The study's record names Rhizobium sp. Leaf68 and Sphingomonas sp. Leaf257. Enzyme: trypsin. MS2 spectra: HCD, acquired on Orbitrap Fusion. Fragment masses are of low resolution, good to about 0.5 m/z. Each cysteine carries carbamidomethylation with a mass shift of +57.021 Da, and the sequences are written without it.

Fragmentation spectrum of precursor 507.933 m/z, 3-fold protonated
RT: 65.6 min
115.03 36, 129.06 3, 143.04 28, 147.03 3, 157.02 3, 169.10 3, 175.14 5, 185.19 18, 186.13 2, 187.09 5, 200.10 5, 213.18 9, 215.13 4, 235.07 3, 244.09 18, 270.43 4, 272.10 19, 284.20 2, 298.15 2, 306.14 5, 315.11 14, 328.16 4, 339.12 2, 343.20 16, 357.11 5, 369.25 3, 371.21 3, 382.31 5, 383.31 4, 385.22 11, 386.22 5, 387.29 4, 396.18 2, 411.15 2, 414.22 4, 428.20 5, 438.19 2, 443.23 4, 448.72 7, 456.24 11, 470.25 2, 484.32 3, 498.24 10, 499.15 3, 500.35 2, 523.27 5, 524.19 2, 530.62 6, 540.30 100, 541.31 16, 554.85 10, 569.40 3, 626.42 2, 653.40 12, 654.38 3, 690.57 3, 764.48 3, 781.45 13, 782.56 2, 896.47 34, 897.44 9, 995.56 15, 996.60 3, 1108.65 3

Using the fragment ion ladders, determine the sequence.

With a charge of 3+, the precursor at m/z 507.933 amounts to 1520.777 Da as a neutral molecule.

y ions: C-terminus first, starting mass water plus a proton (19.018):
y1 175.14: +156.12 = R
y2 306.14: +131.00 = M
y3 443.23: +137.09 = H
y4 540.30: +97.07 = P
y5 653.40: +113.10 = L/I
y6 781.45: +128.05 = K/Q
y7 896.47: +115.02 = D
y8 995.56: +99.09 = V
y9 1108.65: +113.09 = L/I
Last y ion to MH+: 413.13 = a gap (residues unknown)

b series read N-terminus first; origin at a proton (1.007):
b2 143.04: +142.03 = a mass that would fit A + A
b3 200.10: +57.06 = G
b4 315.11: +115.01 = D
b5 414.22: +99.11 = V
b7 626.42: +212.20 = a gap that may be D + P, or L/I + V (this step gives no order)

That gives [gap 142.03]GDVLVD(K/Q)LPHMR; these steps do not settle the rest. Read L as L or I.

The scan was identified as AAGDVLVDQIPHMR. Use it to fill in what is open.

AA accounts for the 142.03 gap (calc. 142.074).
The whole peptide comes to 1520.777 Da, against 1520.777 measured.

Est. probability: 99%
Assigned peaks:
115.03	a2
143.04	b2
175.14	y1
200.10	b3
306.14	y2
315.11	b4
371.21	b8^2+
396.18	b5-18
414.22	b5
443.23	y3
448.72	y7^2+
498.24	y8^2+
523.27	y4-17
524.19	y4-17 iso1
540.30	y4
541.31	y4 iso1
554.85	y9^2+
626.42	b7
653.40	y5
654.38	y5 iso1
690.57	y12^2+
781.45	y6
782.56	y6 iso1
896.47	y7
897.44	y7 iso1
995.56	y8
996.60	y8 iso1
1108.65	y9